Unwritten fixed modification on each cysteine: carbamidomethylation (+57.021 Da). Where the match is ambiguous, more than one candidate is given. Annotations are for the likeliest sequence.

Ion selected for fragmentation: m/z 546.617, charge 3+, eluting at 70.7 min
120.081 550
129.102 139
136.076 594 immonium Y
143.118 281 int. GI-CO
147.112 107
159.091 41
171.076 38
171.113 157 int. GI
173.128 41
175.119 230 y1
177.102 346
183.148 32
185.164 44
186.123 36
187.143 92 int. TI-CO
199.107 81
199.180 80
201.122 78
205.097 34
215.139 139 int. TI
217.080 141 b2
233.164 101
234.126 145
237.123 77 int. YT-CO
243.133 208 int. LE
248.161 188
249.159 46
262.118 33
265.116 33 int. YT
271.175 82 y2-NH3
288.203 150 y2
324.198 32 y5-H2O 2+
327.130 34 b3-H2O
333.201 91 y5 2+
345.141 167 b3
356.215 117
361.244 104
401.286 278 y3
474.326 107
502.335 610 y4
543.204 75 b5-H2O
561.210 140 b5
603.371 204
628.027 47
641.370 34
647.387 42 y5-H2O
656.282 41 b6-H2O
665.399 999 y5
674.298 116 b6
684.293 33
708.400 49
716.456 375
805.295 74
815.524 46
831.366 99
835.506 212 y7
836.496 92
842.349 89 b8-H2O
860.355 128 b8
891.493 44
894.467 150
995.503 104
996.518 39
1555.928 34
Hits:
  TDQTDLEGIYTILR - near certain, 99%
Chemical formula: C71H116N18O26
Calculated mass: 1636.8308 Da
Bond coverage: 11 of 13
Protein: Acetyl-CoA carboxylase (PSYICH_LOCUS350, A0A9P0CJ11)
Measured neutral mass: 1636.829 Da
Stretches of unproven order: T1-D2, T4-D5

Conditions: This sample is of Psylliodes chrysocephalus origin. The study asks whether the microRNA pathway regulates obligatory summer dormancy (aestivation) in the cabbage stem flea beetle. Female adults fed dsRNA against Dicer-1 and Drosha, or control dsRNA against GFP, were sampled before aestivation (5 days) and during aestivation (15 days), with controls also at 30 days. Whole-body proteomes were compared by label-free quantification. Protein digestion was performed with trypsin. Acquired on Q Exactive with HCD.